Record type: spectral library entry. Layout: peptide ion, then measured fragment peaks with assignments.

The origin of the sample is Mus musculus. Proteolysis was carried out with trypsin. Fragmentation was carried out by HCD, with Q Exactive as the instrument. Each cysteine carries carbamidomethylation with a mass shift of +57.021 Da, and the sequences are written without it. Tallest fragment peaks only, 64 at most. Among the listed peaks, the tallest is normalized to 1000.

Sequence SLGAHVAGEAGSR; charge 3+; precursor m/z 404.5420
120.081 = 70, 127.050 = 14, 128.106 = 41, 129.102 = 231, 130.064 = 48, 130.087 = 65, 132.081 = 83, 136.076 = 86,
138.066 = 13, 143.080 = 14, 143.117 = 14, 147.113 = 127, 156.010 = 14, 158.092 = 77 y1-NH3, 159.092 = 1000, 159.107 = 20,
170.059 = 13, 171.111 = 12, 173.092 = 12, 173.128 = 546 a2, 175.119 = 273 y1, 184.005 = 26, 187.071 = 48, 187.087 = 62,
187.144 = 110, 188.070 = 15, 190.064 = 88, 200.140 = 20, 201.033 = 186, 201.122 = 40 b2, 204.134 = 12, 209.104 = 20,
209.140 = 79, 215.138 = 26, 216.632 = 32, 218.059 = 185, 218.150 = 46, 226.117 = 12, 235.117 = 41, 237.135 = 48,
245.123 = 12 y2-NH3, 248.114 = 130, 256.107 = 12, 258.106 = 36 internal AGE, 258.143 = 33 b3, 266.125 = 260 internal GAH, 284.134 = 13, 295.119 = 13,
302.146 = 13 y3-NH3, 313.131 = 54, 319.170 = 54 y3, 327.143 = 13, 337.197 = 27, 344.171 = 68, 361.198 = 283, 365.190 = 34 internal GAHV,
373.181 = 12 y4-NH3, 387.178 = 53, 390.210 = 93 y4, 442.221 = 30 y9++, 576.271 = 127 y6, 629.293 = 26 y7-H2O, 647.311 = 357 y7, 746.378 = 203 y8
How sure: confident, 99%

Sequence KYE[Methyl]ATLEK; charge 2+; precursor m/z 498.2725
120.081 = 131, 127.086 = 38, 129.093 = 47, 129.103 = 1000 y1-H2O, 130.065 = 37, 130.087 = 314 y1-NH3, 133.043 = 109, 136.076 = 293 Y immonium,
147.113 = 302 y1, 157.097 = 53, 158.093 = 42, 175.119 = 389, 187.144 = 39, 197.129 = 51, 204.135 = 37, 215.139 = 159,
225.097 = 37, 226.119 = 43, 235.118 = 177, 240.134 = 64, 247.143 = 60, 255.145 = 164, 258.143 = 203 y2-H2O, 265.116 = 42,
268.167 = 37, 269.161 = 33, 272.172 = 141, 274.153 = 33 b2-H2O, 276.154 = 121 y2, 279.134 = 56, 298.138 = 61 internal E[Methyl]AT-H2O, 301.187 = 493,
302.316 = 142, 307.129 = 114, 312.128 = 49, 315.202 = 39, 316.149 = 59 internal E[Methyl]AT, 335.145 = 33, 348.202 = 33, 354.183 = 51,
369.198 = 43, 372.193 = 151, 378.162 = 37, 389.240 = 112 y3, 411.224 = 35, 420.145 = 33, 429.233 = 38 internal E[Methyl]ATL, 441.337 = 39,
455.333 = 189, 461.205 = 56, 490.280 = 36, 506.272 = 35, 549.279 = 138, 561.324 = 132 y5, 607.314 = 33 b5, 647.342 = 40,
678.324 = 117, 704.383 = 200 y6, 723.376 = 179, 753.343 = 36, 838.360 = 43, 867.449 = 222 y7, 895.373 = 169, 896.397 = 50
How sure: fairly confident, 90%

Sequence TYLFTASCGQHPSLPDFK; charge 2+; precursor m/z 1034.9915
120.081 = 189 F immonium, 129.102 = 225 y1-H2O, 136.076 = 317 Y immonium, 138.055 = 261, 147.113 = 122 y1, 168.065 = 71, 173.129 = 355, 175.119 = 313,
201.123 = 538, 204.087 = 128, 213.087 = 69, 237.123 = 824 a2, 265.118 = 1000 b2, 272.161 = 724, 294.181 = 519 y2, 302.325 = 72,
318.146 = 133, 325.188 = 135, 343.198 = 287, 378.205 = 245 b3, 458.250 = 508, 461.252 = 150, 497.267 = 67, 506.260 = 647 y4,
586.347 = 199, 587.348 = 286, 661.334 = 116, 757.459 = 71, 758.457 = 105, 803.431 = 683 y7, 829.487 = 66, 885.510 = 259,
886.520 = 289, 940.488 = 69 y8, 955.551 = 129, 956.550 = 308, 957.571 = 289, 958.550 = 176, 1021.450 = 65, 1027.586 = 241,
1028.591 = 310, 1125.581 = 65, 1155.636 = 135, 1156.666 = 232, 1157.659 = 255, 1299.650 = 125, 1315.681 = 109, 1316.687 = 319,
1317.677 = 572, 1372.630 = 205 y12, 1387.719 = 256, 1388.719 = 608, 1389.714 = 609, 1443.687 = 127, 1458.752 = 231, 1459.762 = 432,
1460.751 = 557, 1544.723 = 187 y14, 1559.798 = 146, 1560.814 = 335, 1561.807 = 548, 1723.881 = 104, 1724.888 = 265, 1725.871 = 309
How sure: confident, 99%